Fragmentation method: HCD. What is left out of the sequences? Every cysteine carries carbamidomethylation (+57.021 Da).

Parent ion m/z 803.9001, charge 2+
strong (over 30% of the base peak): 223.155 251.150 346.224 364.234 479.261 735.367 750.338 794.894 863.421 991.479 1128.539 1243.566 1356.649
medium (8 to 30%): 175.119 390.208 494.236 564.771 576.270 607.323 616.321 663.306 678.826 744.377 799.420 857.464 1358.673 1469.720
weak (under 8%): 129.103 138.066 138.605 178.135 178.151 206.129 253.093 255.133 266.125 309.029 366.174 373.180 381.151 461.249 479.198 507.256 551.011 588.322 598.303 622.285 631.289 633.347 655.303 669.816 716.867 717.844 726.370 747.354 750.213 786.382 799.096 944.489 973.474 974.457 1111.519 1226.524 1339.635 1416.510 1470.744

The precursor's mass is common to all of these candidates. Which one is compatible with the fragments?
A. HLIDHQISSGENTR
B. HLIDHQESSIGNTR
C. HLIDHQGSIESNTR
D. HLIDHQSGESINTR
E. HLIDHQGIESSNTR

It is A, HLIDHQISSGENTR. Series b and y, matched ions: 22 for A, 17 for B, 17 for C, 17 for D and 17 for E.

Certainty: 0.99
Annotated peaks: y1 175.119 | a2 223.155 | b2 251.150 | internal DH 253.093 | internal HQ 266.125 | b3-H2O 346.224 | b3 364.234 | internal IDH 366.174 | y3-NH3 373.180 | internal DHQ 381.151 | y3 390.208 | b4-H2O 461.249 | b4 479.261 | internal IDHQ 494.236 | b9-H2O(2+) 507.256 | y10(2+) 564.771 | y5 576.270 | a5 588.322 | b5-H2O 598.303 | b5 616.321 | y11(2+) 622.285 | y6 663.306 | y12-H2O(2+) 669.816 | y12(2+) 678.826 | b6-H2O 726.370 | y13(2+) 735.367 | b6 744.377 | y7 750.338 | precursor-H2O(2+) 794.894 | b7 857.464 | y8 863.421 | b8 944.489 | y9-H2O 973.474 | y9-NH3 974.457 | y9 991.479 | y10-NH3 1111.519 | y10 1128.539 | y11-NH3 1226.524 | y11 1243.566 | y12-NH3 1339.635 | y12 1356.649 | y13 1469.720